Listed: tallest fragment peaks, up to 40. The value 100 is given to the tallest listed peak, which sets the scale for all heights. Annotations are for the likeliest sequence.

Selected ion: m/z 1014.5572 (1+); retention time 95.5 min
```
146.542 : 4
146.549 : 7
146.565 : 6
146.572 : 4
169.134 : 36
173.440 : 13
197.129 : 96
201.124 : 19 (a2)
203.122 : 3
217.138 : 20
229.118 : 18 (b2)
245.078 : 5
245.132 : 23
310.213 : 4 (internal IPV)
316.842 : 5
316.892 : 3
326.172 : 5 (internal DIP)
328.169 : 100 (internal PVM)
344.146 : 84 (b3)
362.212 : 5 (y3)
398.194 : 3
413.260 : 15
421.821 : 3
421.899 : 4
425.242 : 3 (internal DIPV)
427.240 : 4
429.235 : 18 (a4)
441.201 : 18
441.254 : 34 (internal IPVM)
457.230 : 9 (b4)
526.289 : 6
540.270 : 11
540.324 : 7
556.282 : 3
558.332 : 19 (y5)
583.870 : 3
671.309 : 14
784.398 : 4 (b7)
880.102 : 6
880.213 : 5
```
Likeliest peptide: VEDIPVMLV (0.99)
Modifications: none
Calculated monoisotopic mass: 1013.5467 Da
Precursor error: +3.2 ppm
Share of listed intensity explained: 49%
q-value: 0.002
Source protein: GTP-binding protein Di-Ras1 (DIRAS1, O95057)
Species: Homo sapiens

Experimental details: Organism of origin: Homo sapiens. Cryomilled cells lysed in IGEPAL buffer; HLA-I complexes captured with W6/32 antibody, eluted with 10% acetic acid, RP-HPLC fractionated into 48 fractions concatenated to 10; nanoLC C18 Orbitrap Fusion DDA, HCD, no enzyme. Protease treatment was omitted before the peptides were measured. Note that the instrument was Orbitrap Fusion.